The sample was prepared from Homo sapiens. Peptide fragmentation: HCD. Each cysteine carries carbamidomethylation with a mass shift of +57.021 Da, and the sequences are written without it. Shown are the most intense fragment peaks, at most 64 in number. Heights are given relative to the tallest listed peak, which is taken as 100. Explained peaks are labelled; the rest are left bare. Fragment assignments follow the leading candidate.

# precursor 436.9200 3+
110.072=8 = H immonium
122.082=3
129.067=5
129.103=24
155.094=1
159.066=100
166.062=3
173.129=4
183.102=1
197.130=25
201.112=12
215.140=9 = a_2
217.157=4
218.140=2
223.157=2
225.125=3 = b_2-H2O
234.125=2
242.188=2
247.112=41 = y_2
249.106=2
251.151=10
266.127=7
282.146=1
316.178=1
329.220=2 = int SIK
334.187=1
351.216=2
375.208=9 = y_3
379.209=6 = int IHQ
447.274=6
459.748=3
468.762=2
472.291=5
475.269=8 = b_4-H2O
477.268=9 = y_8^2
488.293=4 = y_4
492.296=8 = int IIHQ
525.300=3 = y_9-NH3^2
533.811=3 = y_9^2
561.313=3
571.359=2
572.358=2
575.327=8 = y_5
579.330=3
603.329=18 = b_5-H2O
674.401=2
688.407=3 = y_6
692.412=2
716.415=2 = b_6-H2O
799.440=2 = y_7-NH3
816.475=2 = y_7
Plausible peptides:
#1 EIIHQLSIKPM	confident
Elemental formula: C59H101N15O16S
Mass error: +8.4 ppm
Share of listed intensity explained: 38%
Cleavages seen: 8 of 10
Protein: E3 ubiquitin-protein ligase UBR2 (UBR2, Q8IWV8)
Precursor neutral mass: 1307.738 Da
Order not fixed by the main ion series: E1-I2, P10-M11